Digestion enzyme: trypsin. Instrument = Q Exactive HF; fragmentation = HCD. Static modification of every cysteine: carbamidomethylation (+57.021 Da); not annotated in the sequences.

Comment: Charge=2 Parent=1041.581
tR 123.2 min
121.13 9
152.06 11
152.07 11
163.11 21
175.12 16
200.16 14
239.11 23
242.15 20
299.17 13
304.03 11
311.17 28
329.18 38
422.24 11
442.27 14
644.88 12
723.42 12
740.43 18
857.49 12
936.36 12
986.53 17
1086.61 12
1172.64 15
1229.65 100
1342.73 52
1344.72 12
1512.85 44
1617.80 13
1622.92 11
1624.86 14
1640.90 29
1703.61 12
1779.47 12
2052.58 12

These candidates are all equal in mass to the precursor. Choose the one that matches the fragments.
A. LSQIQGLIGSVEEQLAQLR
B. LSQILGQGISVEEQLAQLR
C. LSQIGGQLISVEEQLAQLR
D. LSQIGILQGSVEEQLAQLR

A (LSQIQGLIGSVEEQLAQLR). Count of matched b and y ions: 11 for A, 9 for B, 7 for C and 8 for D.

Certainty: firm, 99%
Peaks accounted for: 175.12 = y1 | 857.49 = y7 | 986.53 = y8 | 1172.64 = y10 | 1229.65 = y11 | 1342.73 = y12 | 1512.85 = y14 | 1640.90 = y15 | 329.18 = b3 | 442.27 = b4 | 740.43 = b7 | 311.17 = b3-H2O | 242.15 = int QI | 299.17 = int IQG